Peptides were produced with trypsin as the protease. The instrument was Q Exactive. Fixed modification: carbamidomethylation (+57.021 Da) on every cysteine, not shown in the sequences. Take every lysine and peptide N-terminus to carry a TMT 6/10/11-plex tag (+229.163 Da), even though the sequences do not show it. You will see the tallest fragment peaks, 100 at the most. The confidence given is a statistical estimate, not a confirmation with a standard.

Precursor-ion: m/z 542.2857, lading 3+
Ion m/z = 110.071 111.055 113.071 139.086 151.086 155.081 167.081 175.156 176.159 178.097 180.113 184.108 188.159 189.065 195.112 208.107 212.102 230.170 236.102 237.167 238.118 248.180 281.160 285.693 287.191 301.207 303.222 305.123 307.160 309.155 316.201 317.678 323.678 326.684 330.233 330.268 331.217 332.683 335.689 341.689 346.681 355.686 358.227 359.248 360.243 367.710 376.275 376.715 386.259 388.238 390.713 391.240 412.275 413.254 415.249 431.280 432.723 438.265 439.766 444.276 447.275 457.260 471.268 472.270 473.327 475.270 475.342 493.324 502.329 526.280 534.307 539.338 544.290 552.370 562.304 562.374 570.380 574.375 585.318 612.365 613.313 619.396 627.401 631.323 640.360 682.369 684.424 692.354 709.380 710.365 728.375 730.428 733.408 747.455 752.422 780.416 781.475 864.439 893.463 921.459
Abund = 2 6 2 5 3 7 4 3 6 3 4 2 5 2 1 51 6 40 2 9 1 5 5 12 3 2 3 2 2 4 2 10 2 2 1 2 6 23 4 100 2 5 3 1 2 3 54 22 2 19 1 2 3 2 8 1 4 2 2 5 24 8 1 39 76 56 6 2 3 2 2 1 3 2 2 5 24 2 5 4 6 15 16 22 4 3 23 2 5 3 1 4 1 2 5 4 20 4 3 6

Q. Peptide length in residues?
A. 13 residues in total.

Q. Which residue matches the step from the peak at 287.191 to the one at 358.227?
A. For a gap of 71.036, the match is alanine (A), with residue mass 71.037.

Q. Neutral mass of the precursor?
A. A neutral mass of 1623.835 Da follows from (m/z − 1.00728) × 3.

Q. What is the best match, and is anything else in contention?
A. GAGGPAS[Phospho]AQGSVK (confidence 0.99)

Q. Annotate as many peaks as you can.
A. 376.275 [y1]; 475.342 [y2]; 562.374 [y3]; 619.396 [y4]; 747.455 [y5]; 287.191 [b1]; 358.227 [b2]; 415.249 [b3]; 472.270 [b4]; 640.360 [b6]; 359.248 [y1-NH3]; 730.428 [y5-NH3]; 709.380 [b7-H3PO4]; 780.416 [b8-H3PO4]; 330.233 [a2]; 444.276 [a4]; 612.365 [a6]; 230.170 [whole tag]

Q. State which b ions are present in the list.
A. b1, b2, b3, b4 and b6.

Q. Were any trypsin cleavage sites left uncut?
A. No missed cleavages.

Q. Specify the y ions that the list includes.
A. y1, y2, y3, y4 and y5.